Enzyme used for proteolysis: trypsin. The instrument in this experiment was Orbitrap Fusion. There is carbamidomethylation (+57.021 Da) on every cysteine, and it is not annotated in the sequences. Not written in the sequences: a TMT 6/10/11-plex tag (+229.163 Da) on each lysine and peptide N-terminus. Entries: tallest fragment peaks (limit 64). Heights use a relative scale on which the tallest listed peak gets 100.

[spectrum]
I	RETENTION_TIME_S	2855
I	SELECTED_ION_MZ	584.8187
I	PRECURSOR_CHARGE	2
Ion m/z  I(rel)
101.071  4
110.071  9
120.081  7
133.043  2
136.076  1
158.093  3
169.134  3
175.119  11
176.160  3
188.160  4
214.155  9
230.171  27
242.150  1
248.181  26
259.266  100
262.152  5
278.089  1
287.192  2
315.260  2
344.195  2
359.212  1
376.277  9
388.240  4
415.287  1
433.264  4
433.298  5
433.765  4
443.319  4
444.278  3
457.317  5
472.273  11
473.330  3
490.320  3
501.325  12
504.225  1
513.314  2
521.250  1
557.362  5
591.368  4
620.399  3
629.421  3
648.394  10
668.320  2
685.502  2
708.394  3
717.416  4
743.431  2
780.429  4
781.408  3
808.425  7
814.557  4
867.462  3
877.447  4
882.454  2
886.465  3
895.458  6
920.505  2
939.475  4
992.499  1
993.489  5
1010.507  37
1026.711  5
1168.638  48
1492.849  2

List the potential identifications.
GTLFCSVR (prob. 99%)

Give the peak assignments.
prec 1168.638 | cleaved tag 230.171 | b3 501.325 | y1 175.119 | b4 648.394 | F immonium 120.081 | b5 808.425 | b6 895.458 | b6-H2O 877.447 | b2 388.240 | a5 780.429 | y1-NH3 158.093 | a6 867.462 | y6 781.408 | a3 473.330 | a4 620.399 | y5 668.320 | C(cam) immonium 133.043 | y7 882.454 | b1 287.192 | y3-NH3 344.195 | y4-NH3 504.225 | y4 521.250

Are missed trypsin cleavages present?
Count: 0.

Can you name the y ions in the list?
y1, y4, y5, y6 and y7.